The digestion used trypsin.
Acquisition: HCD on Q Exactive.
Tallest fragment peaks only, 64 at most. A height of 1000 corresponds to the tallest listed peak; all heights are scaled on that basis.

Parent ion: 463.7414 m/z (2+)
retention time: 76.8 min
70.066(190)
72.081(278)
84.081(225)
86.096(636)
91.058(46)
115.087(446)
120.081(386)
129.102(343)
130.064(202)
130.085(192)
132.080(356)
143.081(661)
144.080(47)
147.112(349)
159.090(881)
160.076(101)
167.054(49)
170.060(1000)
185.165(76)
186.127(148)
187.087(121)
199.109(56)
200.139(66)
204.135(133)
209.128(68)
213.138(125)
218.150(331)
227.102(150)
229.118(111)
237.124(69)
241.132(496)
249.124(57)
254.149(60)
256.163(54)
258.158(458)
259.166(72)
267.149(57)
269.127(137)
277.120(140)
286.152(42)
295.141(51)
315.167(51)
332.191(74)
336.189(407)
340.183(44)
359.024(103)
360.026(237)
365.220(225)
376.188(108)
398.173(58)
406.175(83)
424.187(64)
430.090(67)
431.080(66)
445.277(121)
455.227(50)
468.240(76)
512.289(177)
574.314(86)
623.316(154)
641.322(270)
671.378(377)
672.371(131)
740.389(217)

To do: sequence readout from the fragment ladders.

The 2+ precursor at m/z 463.7414 corresponds to a neutral mass of 925.468 Da.

y fragments, read from the C-terminus, starting with one water and one proton (19.018):
y1 147.112: +128.094 = K
y2 218.150: +71.038 = A
y3 365.220: +147.070 = F
y4 512.289: +147.069 = F
y5 641.322: +129.033 = E
y6 740.389: +99.067 = V
From: last y ion; to: whole peptide (MH+); difference: 186.09 = W

So the match is WVEFFAK, and its mass works out to 925.470 Da.

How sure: 99%
Annotation:
- immonium V, 72.08
- immonium K-NH3, 84.08
- immonium F, 120.08
- y1-H2O, 129.10
- y1-NH3, 130.09
- y1, 147.11
- immonium W, 159.09
- y2-H2O, 200.14
- y2, 218.15
- a2, 258.16
- b2, 286.15
- y3, 365.22
- VEF internal, 376.19
- EFF-H2O internal, 406.18
- EFF internal, 424.19
- precursor-NH3++, 455.23
- y4, 512.29
- y5-H2O, 623.32
- y5, 641.32
- y6, 740.39